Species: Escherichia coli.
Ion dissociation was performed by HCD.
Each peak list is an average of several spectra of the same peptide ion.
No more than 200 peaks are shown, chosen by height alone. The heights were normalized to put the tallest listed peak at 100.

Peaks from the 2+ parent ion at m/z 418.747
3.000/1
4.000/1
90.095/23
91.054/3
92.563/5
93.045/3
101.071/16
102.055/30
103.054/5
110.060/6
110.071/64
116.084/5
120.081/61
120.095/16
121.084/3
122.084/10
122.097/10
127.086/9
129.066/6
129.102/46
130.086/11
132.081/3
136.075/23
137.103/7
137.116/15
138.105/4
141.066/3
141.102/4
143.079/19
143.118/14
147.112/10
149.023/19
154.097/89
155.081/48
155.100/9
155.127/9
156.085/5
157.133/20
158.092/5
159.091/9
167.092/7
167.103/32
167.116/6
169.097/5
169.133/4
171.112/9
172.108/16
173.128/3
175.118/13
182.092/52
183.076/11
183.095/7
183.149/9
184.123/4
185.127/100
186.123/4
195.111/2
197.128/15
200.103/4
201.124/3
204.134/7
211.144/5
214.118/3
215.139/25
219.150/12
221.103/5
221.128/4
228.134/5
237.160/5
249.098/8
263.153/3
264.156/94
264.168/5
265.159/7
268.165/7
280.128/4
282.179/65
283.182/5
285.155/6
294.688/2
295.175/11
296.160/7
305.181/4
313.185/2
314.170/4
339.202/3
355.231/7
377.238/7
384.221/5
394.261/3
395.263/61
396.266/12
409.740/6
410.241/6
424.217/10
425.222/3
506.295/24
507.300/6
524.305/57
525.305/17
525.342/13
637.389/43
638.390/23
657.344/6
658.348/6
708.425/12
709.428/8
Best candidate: QALELPR[Label:13C(6)15N(4)] - confident
PTMs: a heavy SILAC label on R7; Calculated monoisotopic mass: 835.4791 Da; Cleavages seen: 6 of 6
Assigned peaks:
101.071 → a_1
102.055 → immonium E
167.116 → y_1-H2O
172.108 → a_2
182.092 → b_2-H2O
183.076 → b_2-NH3
183.095 → b_2-H2O isotope
185.127 → y_1
200.103 → b_2
264.168 → y_2-H2O
282.179 → y_2
283.182 → y_2 isotope
295.175 → b_3-H2O
296.160 → b_3-NH3
313.185 → b_3
314.170 → int(ALE)
395.263 → y_3
396.266 → y_3 isotope
409.740 → parent-H2O++
410.241 → parent-H2O++ isotope
424.217 → b_4-H2O
425.222 → b_4-H2O isotope
506.295 → y_4-H2O
507.300 → y_4-H2O isotope
524.305 → y_4
525.305 → y_4 isotope
637.389 → y_5
638.390 → y_5 isotope
708.425 → y_6
709.428 → y_6 isotope